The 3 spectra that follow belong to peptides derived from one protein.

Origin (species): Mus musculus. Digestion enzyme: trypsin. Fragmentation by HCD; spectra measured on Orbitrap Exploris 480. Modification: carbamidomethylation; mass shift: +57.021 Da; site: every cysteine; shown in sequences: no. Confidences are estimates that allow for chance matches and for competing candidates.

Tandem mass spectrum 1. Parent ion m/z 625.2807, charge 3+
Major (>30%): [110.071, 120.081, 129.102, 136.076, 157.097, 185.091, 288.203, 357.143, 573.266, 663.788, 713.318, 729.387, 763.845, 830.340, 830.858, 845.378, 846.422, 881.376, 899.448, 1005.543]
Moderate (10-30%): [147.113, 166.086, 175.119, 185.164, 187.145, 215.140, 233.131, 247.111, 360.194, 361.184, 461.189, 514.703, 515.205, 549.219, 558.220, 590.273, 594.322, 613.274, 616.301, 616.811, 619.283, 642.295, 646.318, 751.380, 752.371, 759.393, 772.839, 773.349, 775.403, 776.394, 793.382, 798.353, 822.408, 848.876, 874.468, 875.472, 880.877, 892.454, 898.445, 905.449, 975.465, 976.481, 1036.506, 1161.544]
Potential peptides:
* HGEHHDWESLENDLR (99%)
What each peak is:
m/z 110.071: Imm-H
m/z 288.203: y2+
m/z 846.422: y7+
m/z 357.143: b6++
m/z 175.119: y1+
m/z 759.393: y6+
m/z 619.283: p-H2O+++
m/z 515.205: b8++ iso1
m/z 549.219: b9-H2O++
m/z 514.703: b8++
m/z 461.189: b4+
m/z 646.318: y5+
m/z 1161.544: y9+
m/z 558.220: b9++
m/z 975.465: y8+

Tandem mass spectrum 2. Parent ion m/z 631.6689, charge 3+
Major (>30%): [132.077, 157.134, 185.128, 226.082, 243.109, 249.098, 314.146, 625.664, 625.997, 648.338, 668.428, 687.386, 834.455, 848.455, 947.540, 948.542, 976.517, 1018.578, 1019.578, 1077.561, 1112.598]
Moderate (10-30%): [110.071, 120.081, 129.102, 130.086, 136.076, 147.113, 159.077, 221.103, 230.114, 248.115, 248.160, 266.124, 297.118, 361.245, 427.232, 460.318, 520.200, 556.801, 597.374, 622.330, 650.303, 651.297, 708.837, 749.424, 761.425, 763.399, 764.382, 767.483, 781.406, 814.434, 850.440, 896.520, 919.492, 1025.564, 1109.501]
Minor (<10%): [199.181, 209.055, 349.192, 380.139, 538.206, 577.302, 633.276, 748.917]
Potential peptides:
* QHMGTLLSEEVAHVLTK (99%)
What each peak is:
m/z 625.997: p-NH3+++
m/z 1112.598: y10+
m/z 249.098: b2-NH3+
m/z 625.664: p-H2O+++
m/z 129.102: y1-H2O+
m/z 767.483: y7+
m/z 896.520: y8+
m/z 147.113: y1+
m/z 597.374: y5+
m/z 110.071: Imm-H
m/z 1025.564: y9+
m/z 248.160: y2+
m/z 650.303: b6-H2O+
m/z 556.801: y10++
m/z 814.434: y15++
m/z 651.297: b6-NH3+
m/z 764.382: b7-NH3+
m/z 130.086: y1-NH3+
m/z 266.124: b2+
m/z 248.115: b2-H2O+
m/z 781.406: b7+
m/z 361.245: y3+
m/z 749.424: y14++ iso1
m/z 460.318: y4+
m/z 1109.501: b10-NH3+
m/z 763.399: b7-H2O+
m/z 708.837: b13-NH3++
m/z 380.139: b3-NH3+
m/z 748.917: y14++
m/z 538.206: b5-NH3+
Likely interfering peptide: AITGASLADIMAK, charge 2, m/z 631.35; its peaks: b2+ 185.128, y3+ 349.192, y5+ 577.302, y6+ 648.338, y7+ 761.425, y8+ 848.455, y9+ 919.492, y10+ 976.517, y11+ 1077.561

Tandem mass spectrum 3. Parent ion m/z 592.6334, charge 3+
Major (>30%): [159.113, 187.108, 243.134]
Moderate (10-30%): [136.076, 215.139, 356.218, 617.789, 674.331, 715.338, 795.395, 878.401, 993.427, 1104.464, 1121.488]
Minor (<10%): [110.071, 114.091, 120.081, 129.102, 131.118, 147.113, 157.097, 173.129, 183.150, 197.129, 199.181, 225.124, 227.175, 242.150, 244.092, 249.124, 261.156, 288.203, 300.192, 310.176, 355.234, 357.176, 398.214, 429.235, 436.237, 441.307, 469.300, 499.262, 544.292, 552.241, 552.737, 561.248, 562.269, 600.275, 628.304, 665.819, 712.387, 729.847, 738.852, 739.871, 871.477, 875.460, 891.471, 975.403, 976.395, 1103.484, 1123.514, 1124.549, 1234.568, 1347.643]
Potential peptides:
* SVLELLQDYSETHNK (99%)
What each peak is:
m/z 159.113: a2+
m/z 243.134: int LE
m/z 187.108: b2+
m/z 993.427: y8+
m/z 1121.488: y9+
m/z 356.218: int LEL
m/z 215.139: int LE-CO
m/z 715.338: y6+
m/z 674.331: y11++
m/z 878.401: y7+
m/z 617.789: y10++
m/z 1104.464: y9-NH3+
m/z 795.395: y13++
m/z 136.076: Imm-Y
m/z 552.737: y9-NH3++
m/z 1234.568: y10+
m/z 738.852: y12++
m/z 199.181: int LL-CO
m/z 261.156: y2+
m/z 499.262: y4+
m/z 561.248: y9++
m/z 242.150: int LQ
m/z 729.847: y12-H2O++
m/z 398.214: y3+
m/z 300.192: b3+
m/z 1347.643: y11+
m/z 227.175: int LL
m/z 552.241: y9-H2O++
m/z 628.304: y5+
m/z 147.113: y1+
m/z 129.102: y1-H2O+
m/z 976.395: y8-NH3+
m/z 244.092: int QD
m/z 355.234: int LLQ
m/z 110.071: Imm-H
m/z 429.235: b4+
m/z 1103.484: y9-H2O+
m/z 357.176: int LQD
m/z 469.300: int LELL
m/z 225.124: int LE-H2O
m/z 665.819: y11-NH3++

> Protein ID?
Interferon-induced very large GTPase 1 (Gvin1, Q80SU7).